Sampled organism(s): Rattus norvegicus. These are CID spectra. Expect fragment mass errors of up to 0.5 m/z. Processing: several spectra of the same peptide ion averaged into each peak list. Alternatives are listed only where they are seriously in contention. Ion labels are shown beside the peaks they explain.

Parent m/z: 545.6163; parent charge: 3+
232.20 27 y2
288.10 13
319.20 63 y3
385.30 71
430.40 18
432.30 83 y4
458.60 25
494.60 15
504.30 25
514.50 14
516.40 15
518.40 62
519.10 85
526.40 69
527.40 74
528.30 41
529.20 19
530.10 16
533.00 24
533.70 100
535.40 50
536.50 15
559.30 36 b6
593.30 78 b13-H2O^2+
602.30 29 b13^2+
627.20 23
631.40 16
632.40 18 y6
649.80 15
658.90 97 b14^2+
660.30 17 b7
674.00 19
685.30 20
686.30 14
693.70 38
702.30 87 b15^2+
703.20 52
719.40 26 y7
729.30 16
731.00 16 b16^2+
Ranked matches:
* TEATGVTGQASSLLSGR [99%]
PTMs: none
Calculated monoisotopic mass: 1633.8271 Da
Matched intensity: 37%
Cleavages seen: 8 of 16